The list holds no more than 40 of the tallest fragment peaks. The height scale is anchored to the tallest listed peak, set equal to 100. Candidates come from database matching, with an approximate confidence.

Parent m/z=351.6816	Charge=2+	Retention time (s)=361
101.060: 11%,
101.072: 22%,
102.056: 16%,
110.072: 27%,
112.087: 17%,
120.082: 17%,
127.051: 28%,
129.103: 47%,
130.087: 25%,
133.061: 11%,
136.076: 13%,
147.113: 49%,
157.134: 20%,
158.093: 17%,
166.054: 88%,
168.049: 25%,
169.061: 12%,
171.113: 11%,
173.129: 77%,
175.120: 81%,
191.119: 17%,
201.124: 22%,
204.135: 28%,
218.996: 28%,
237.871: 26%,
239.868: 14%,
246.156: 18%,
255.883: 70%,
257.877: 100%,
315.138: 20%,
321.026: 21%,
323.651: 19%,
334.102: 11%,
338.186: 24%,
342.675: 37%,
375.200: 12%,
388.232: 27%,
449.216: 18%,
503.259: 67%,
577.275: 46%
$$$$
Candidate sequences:
- QGEGGVR: good
Calculated monoisotopic mass: 701.3457 Da; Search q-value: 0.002; Taxon: Homo sapiens; Observed mass: 701.349 Da; Order not shown by the fragments: Q1-E3, G4-V6
Explained peaks: 175.120 (y1), 342.675 (p-H2O++), 388.232 (y4), 101.072 (a1), 112.087 (imm R-NH3), 158.093 (a2), 102.056 (imm E), 169.061 (b2-NH3)

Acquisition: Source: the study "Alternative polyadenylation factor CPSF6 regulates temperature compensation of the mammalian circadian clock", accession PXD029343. The sample was obtained from Homo sapiens. The study asks how knockdown of the polyadenylation factor CPSF6 alters temperature compensation of the circadian clock in human U-2 OS cells. Control (non-silencing shRNA) and CPSF6 knockdown cells were grown at 32, 37 and 39 °C in four replicates each. Proteomes were compared alongside 3′-end RNA-seq. Sample details: strain: U-2 OS; material: cells. Cleavage enzyme: trypsin. Fragmentation by HCD; spectra measured on Q Exactive HF.